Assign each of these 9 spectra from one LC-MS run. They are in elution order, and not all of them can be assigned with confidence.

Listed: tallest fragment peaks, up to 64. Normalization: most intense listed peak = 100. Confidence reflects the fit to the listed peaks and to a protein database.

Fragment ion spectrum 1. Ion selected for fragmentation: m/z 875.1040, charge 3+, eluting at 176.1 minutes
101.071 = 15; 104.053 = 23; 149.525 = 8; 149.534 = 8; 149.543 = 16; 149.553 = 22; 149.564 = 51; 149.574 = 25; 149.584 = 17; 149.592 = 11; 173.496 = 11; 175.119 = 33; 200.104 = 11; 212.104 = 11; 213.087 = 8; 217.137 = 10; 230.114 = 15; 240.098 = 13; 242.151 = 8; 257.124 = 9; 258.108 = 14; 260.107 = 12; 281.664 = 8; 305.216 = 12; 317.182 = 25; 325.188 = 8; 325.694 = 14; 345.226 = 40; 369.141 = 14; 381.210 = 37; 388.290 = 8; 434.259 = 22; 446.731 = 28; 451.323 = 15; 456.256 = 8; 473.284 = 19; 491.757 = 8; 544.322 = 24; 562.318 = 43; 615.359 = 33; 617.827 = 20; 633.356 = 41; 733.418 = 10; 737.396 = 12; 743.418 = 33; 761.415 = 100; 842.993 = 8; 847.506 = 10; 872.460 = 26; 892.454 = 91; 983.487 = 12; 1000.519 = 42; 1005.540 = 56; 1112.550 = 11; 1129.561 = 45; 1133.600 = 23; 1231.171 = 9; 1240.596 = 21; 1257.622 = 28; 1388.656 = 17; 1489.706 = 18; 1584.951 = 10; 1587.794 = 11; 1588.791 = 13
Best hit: (tmtpro)-EQAQMLQTMQEQEQAAQGLR picked at isotope +1 (secure, 99%)
Theoretical neutral mass: 2621.2862 Da
Peaks accounted for: 101.071 -> immonium Q, 104.053 -> immonium M, 175.119 -> y1, 200.104 -> int. QA, 212.104 -> int. QT-H2O, 230.114 -> int. QT, 240.098 -> int. QE-H2O, 242.151 -> int. LQ, 257.124 -> int. AQG, 258.108 -> int. QE, 260.107 -> int. QM, 305.216 -> intact tag, 345.226 -> y3, 434.259 -> b1, 456.256 -> y4-NH3, 473.284 -> y4, 491.757 -> y9-H2O 2+, 544.322 -> y5, 562.318 -> b2, 615.359 -> y6, 633.356 -> b3, 733.418 -> a4, 743.418 -> y7, 761.415 -> b4, 872.460 -> y8, 892.454 -> b5, 983.487 -> y9-NH3, 1000.519 -> y9, 1005.540 -> b6, 1129.561 -> y10, 1133.600 -> b7, 1240.596 -> y11-NH3, 1257.622 -> y11, 1388.656 -> y12, 1489.706 -> y13

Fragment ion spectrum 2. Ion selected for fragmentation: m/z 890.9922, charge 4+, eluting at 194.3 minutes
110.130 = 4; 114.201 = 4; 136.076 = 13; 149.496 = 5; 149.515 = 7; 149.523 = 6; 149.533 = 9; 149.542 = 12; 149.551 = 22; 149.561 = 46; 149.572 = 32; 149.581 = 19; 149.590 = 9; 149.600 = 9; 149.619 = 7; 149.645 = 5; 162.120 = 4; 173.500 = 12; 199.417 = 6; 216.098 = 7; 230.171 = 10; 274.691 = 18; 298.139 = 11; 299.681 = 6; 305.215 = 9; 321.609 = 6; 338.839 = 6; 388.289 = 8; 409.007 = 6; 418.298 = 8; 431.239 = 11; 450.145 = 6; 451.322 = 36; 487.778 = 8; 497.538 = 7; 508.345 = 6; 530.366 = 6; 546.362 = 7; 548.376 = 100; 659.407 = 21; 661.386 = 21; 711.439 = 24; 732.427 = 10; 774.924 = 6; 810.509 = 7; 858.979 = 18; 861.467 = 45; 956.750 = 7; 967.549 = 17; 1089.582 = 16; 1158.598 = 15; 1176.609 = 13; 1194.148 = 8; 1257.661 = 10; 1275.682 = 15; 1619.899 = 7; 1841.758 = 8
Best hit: (tmtpro)-LQDAELDSVPK(tmtpro)EPSSTVNTEVYPK(tmtpro) picked at isotope +2 (probable, 95%)
Theoretical neutral mass: 3557.9286 Da
Peaks accounted for: 136.076 -> immonium Y, 216.098 -> int. NT, 274.691 -> y2 2+, 305.215 -> intact tag, 418.298 -> b1, 451.322 -> y1, 530.366 -> y2-H2O, 546.362 -> b2, 548.376 -> y2, 659.407 -> int. PK(tmtpro)E, 661.386 -> b3, 711.439 -> y3, 732.427 -> b4, 810.509 -> y4, 861.467 -> b5, 967.549 -> b12 2+, 1089.582 -> b7, 1158.598 -> b8-H2O, 1176.609 -> b8, 1194.148 -> b17-H2O 2+, 1257.661 -> b9-H2O, 1275.682 -> b9

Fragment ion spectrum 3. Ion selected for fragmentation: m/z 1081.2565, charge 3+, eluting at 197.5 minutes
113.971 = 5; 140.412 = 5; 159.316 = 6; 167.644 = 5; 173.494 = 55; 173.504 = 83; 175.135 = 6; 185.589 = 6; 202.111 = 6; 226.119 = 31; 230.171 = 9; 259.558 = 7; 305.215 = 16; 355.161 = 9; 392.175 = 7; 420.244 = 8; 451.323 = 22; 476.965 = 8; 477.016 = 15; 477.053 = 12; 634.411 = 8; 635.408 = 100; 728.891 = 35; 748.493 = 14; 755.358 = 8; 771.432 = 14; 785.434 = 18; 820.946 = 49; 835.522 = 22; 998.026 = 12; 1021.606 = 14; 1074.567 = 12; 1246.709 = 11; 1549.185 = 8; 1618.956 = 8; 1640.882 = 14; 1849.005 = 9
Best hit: (tmtpro)-DSMQK(tmtpro)EELAPQEPQWSLPSK(tmtpro) picked at isotope +1 (secure, 99%)
Theoretical neutral mass: 3239.7318 Da
Peaks accounted for: 226.119 -> int. PQ, 305.215 -> intact tag, 355.161 -> int. PQE, 420.244 -> b1, 451.323 -> y1, 635.408 -> y3, 728.891 -> b7 2+, 748.493 -> y4, 785.434 -> b8 2+, 820.946 -> b9 2+, 835.522 -> y5, 998.026 -> b12 2+, 1021.606 -> y6, 1246.709 -> y8, 1640.882 -> b9

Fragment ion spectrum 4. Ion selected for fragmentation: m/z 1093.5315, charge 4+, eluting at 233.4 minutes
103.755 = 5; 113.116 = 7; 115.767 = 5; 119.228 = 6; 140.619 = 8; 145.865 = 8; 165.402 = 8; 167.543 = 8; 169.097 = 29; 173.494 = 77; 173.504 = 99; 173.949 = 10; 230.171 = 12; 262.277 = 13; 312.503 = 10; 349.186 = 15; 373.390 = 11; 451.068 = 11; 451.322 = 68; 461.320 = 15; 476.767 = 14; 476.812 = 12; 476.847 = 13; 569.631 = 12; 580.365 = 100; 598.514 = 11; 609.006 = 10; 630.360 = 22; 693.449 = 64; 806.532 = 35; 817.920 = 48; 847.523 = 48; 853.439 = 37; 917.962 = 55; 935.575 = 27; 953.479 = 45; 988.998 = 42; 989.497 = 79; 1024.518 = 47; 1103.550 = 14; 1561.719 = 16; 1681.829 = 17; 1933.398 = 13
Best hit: (tmtpro)-RPQFSPIESC(cam)QAEAAAASN(deam)GTGDEEDDGPAAELLEK(tmtpro) picked at isotope +1 (uncertain, 55%) / (tmtpro)-RPQFSPIESC(cam)QAEAAAASNGTGDEEDDGPAAELLEK(tmtpro) picked at isotope +2 (outside chance, 30%)
The extra dalton could be deamidation or an isotope peak.
Peaks accounted for (top candidate): 169.097 -> int. PA, 451.322 -> y1, 461.320 -> b1, 580.365 -> y2, 630.360 -> b8 2+, 693.449 -> y3, 806.532 -> y4, 817.920 -> b11 2+, 853.439 -> b12 2+, 917.962 -> b13 2+, 935.575 -> y5, 953.479 -> b14 2+, 988.998 -> b15 2+, 989.497 -> b15 2+ isotope, 1024.518 -> b16 2+, 1103.550 -> b18 2+

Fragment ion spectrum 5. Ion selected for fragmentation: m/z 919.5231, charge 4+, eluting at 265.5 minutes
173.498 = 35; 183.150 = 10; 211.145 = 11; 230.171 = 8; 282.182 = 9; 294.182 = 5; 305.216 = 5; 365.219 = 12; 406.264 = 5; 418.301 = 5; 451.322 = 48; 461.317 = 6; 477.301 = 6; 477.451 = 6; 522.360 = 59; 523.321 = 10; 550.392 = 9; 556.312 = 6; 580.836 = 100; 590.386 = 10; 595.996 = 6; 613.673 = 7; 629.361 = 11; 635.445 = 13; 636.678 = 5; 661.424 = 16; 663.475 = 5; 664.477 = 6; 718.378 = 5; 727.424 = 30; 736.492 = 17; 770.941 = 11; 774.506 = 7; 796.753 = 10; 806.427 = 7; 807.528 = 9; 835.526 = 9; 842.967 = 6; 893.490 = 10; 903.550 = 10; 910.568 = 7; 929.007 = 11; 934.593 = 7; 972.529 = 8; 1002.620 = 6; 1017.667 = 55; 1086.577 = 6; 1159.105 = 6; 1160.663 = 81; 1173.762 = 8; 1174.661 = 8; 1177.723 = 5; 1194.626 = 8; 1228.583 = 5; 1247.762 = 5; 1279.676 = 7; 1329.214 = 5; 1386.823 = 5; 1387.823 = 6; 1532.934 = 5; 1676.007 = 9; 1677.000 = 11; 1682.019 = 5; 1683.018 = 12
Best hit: (tmtpro)-RPSSSILDPPVSSGTASSSAQALGVPLATIAK(tmtpro) picked at isotope +1 (secure, 99%)
Theoretical neutral mass: 3673.0547 Da
Peaks accounted for: 183.150 -> int. PL-CO, 211.145 -> int. PL, 282.182 -> int. PLA, 294.182 -> int. PPV, 305.216 -> intact tag, 451.322 -> y1, 461.317 -> b1, 522.360 -> y2, 523.321 -> b7 2+, 580.836 -> b8 2+, 629.361 -> b9 2+, 635.445 -> y3, 727.424 -> b11 2+, 736.492 -> y4, 770.941 -> b12 2+, 807.528 -> y5, 842.967 -> b14 2+, 893.490 -> b15 2+, 929.007 -> b16 2+, 972.529 -> b17 2+, 1017.667 -> y7, 1159.105 -> b21 2+, 1160.663 -> b8, 1173.762 -> y9, 1194.626 -> b22 2+, 1279.676 -> b24 2+, 1329.214 -> b25 2+

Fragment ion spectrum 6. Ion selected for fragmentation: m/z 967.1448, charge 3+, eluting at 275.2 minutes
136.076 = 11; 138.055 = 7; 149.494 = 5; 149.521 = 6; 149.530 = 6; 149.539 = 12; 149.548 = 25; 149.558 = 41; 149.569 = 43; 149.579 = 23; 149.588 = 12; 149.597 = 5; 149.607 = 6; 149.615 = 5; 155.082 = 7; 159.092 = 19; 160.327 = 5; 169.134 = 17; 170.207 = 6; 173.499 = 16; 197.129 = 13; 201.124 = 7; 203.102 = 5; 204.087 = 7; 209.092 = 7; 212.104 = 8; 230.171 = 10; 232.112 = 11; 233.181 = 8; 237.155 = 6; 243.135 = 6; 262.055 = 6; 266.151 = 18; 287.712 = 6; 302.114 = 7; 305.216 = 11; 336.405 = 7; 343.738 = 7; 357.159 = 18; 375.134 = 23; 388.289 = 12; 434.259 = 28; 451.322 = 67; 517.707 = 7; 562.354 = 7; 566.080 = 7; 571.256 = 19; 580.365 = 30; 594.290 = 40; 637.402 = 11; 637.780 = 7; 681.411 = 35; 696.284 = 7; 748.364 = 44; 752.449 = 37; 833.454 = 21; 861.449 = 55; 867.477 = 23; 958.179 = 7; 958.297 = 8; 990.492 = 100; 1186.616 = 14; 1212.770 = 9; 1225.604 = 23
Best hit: (tmtpro)-EC(cam)PGIEPVC(cam)VDLGDWDATEK(tmtpro) picked at isotope +1 (secure, 99%)
Theoretical neutral mass: 2897.4072 Da
Peaks accounted for: 155.082 -> int. PG, 159.092 -> immonium W, 169.134 -> int. PV-CO, 197.129 -> int. PV, 243.135 -> int. IE, 302.114 -> int. DW, 305.216 -> intact tag, 357.159 -> int. PVC(cam), 375.134 -> int. C(cam)VD, 434.259 -> b1, 451.322 -> y1, 562.354 -> y2-H2O, 571.256 -> int. PVC(cam)VD, 580.365 -> y2, 594.290 -> b2, 681.411 -> y3, 748.364 -> b4, 752.449 -> y4, 833.454 -> a5, 861.449 -> b5, 867.477 -> y5, 990.492 -> b6, 1186.616 -> b8, 1225.604 -> y8

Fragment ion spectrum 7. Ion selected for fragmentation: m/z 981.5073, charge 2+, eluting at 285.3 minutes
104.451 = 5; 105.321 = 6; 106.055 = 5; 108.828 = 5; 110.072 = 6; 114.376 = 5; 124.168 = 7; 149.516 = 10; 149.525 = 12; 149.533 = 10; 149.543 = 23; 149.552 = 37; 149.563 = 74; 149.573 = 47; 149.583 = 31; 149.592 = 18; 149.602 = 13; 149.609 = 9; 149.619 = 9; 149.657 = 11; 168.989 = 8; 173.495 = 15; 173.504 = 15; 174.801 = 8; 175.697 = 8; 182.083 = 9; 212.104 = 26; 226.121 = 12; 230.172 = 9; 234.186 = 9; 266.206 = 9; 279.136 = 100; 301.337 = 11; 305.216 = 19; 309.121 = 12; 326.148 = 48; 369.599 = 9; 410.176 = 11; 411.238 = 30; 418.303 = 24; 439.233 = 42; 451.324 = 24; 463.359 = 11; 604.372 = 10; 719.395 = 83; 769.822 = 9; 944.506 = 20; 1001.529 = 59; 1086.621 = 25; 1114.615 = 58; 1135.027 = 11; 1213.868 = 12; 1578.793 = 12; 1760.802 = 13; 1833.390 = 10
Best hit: (tmtpro)-IGEDPQGIPNNLMPY (secure, 99%)
Theoretical neutral mass: 1960.9889 Da; Peptide ends: one end was not made by the enzyme
Peaks accounted for: 182.083 -> y1, 279.136 -> y2, 305.216 -> intact tag, 326.148 -> int. PNN, 410.176 -> y3, 418.303 -> b1, 439.233 -> int. IPNN, 604.372 -> b3, 719.395 -> b4, 944.506 -> b6, 1001.529 -> b7, 1086.621 -> a8, 1114.615 -> b8

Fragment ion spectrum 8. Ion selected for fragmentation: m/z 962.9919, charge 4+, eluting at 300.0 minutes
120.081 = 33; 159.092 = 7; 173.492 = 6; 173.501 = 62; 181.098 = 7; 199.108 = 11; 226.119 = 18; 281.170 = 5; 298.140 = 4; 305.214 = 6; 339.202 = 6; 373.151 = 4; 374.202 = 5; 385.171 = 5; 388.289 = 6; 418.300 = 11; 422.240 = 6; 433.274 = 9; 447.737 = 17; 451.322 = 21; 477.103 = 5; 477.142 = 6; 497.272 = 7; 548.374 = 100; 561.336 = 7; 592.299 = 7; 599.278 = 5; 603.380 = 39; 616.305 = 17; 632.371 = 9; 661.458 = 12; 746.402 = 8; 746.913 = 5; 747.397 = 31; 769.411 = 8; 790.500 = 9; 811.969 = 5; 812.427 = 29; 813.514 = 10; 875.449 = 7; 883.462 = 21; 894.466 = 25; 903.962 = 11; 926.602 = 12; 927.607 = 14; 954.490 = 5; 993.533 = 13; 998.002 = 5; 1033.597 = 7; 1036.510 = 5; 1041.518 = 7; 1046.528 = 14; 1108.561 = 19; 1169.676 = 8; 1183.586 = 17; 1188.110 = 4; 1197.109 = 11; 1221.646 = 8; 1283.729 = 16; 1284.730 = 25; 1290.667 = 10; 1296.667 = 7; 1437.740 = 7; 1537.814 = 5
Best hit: (tmtpro)-QQADFVDLSFPTISSTGPN(deam)GAIIHYAPVPETNR picked at isotope +1 (probable, 90%)
Theoretical neutral mass: 3846.9389 Da
Peaks accounted for: 120.081 -> immonium F, 181.098 -> int. PT-H2O, 199.108 -> int. PT, 305.214 -> intact tag, 433.274 -> b1, 561.336 -> b2, 592.299 -> y10 2+, 599.278 -> y5-NH3, 616.305 -> y5, 632.371 -> b3, 747.397 -> b4, 769.411 -> y14 2+, 812.427 -> y7, 875.449 -> y16 2+, 883.462 -> y8, 894.466 -> b5, 903.962 -> y17 2+, 954.490 -> y18 2+, 993.533 -> b6, 998.002 -> y19 2+, 1041.518 -> y20 2+, 1046.528 -> y9, 1108.561 -> b7, 1183.586 -> y10, 1188.110 -> y23-H2O 2+, 1197.109 -> y23 2+, 1221.646 -> b8, 1290.667 -> b9-H2O, 1296.667 -> y11, 1437.740 -> b10-H2O, 1537.814 -> y14

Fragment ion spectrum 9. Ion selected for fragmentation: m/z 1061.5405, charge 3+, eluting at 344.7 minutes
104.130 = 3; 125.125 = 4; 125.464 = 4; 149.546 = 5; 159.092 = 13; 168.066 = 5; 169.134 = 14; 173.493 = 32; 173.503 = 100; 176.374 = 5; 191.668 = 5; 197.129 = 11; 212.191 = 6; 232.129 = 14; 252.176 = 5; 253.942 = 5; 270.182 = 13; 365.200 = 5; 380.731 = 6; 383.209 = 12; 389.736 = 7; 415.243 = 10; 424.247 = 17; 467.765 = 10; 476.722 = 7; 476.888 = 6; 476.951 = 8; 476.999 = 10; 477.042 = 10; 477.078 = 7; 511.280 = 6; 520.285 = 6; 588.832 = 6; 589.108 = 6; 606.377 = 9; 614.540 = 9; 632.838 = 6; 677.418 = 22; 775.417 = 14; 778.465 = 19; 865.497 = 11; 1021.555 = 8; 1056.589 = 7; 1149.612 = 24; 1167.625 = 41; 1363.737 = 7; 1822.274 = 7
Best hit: (tmtpro)-STLATSSSQPVWLTAMDC(cam)PTSGVVGLVN (probable, 90%)
Theoretical neutral mass: 3181.5960 Da; Peptide ends: one end was not made by the enzyme
Peaks accounted for: 159.092 -> immonium W, 232.129 -> y2, 270.182 -> int. VGL, 383.209 -> int. PVW, 606.377 -> b3, 677.418 -> b4, 778.465 -> b5, 865.497 -> b6, 1021.555 -> b8-H2O, 1149.612 -> b9-H2O, 1167.625 -> b9, 1363.737 -> b11

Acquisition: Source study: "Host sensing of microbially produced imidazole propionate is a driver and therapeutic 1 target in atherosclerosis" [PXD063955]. In terms of species, the sample is from Mus musculus. Peptides were generated by digestion with trypsin. The fragmentation method was HCD, and the measurements were made on Orbitrap Fusion.